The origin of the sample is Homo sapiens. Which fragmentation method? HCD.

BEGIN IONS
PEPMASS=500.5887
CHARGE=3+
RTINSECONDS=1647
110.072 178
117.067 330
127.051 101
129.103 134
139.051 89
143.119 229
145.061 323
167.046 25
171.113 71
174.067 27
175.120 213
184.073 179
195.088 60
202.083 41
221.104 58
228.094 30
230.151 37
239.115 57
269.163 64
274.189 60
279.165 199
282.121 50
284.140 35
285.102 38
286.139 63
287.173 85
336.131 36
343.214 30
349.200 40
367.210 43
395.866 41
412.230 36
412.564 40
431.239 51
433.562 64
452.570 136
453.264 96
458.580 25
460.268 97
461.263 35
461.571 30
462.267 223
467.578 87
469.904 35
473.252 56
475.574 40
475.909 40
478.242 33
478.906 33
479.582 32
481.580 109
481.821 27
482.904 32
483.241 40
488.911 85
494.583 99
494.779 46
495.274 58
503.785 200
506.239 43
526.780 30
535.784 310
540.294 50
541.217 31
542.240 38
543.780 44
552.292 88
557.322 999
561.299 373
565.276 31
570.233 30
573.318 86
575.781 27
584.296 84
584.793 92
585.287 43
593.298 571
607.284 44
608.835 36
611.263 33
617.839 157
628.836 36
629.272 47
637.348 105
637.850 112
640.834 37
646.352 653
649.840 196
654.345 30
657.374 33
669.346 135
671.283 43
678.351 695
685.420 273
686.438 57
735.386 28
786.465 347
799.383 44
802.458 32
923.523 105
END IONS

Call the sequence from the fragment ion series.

The neutral mass calculated from the precursor m/z 500.5887 and charge 3+ is 1498.744 Da.

Series: y; read from: C-terminus; start: water plus a proton (19.018):
y1 175.120: +156.102 = R
y2 274.189: +99.069 = V
y3 460.268: +186.079 = W
y4 557.322: +97.054 = P
y5 685.420: +128.098 = K
y6 786.465: +101.045 = T
y7 923.523: +137.058 = H
Going from the last y ion to the whole peptide (MH+): 576.23 = residues left unassigned

b ladder, read from the N-terminal end, beginning with a proton (1.007):
b2 145.061: +144.054 = possibly G + S (order not shown)
b3 202.083: +57.022 = G

The complement of y 923.523 lies 375.15 from b 202.083: residues left unassigned

What the steps support is <gap 144.054>G<gap 375.15>HTKPWVR; they leave the rest open.

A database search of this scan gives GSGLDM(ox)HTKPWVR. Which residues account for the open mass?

144.054: GS, 144.053 by calculation
375.15: LDM(ox), 375.146 by calculation
The whole peptide comes to 1498.735 Da, against 1498.744 measured.

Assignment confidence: very strong
Fragment ions:
110.072 → immonium H
117.067 → a2
127.051 → b2-H2O
143.119 → int. GL-CO
145.061 → b2
171.113 → int. GL
175.120 → y1
184.073 → b3-H2O
202.083 → b3
221.104 → int. HT-H2O
230.151 → int. TK
239.115 → int. HT
274.189 → y2
279.165 → y4(2+)
284.140 → int. PW
285.102 → int. M(ox)H
286.139 → int. GLD
343.214 → y5(2+)
349.200 → int. HTK-H2O
367.210 → int. HTK
433.562 → y10(3+)
452.570 → y11(3+)
453.264 → y7-H2O(2+)
460.268 → y3
462.267 → y7(2+)
481.580 → y12(3+)
494.583 → precursor-H2O(3+)
503.785 → y8-CH4SO(2+)
526.780 → y8-H2O(2+)
535.784 → y8(2+)
540.294 → y4-NH3
557.322 → y4
561.299 → y9-CH4SO(2+)
584.296 → y9-H2O(2+)
584.793 → y9-H2O(2+)+i
593.298 → y9(2+)
617.839 → y10-CH4SO(2+)
640.834 → y10-H2O(2+)
646.352 → y11-CH4SO(2+)
649.840 → y10(2+)
669.346 → y11-H2O(2+)
678.351 → y11(2+)
685.420 → y5
786.465 → y6
923.523 → y7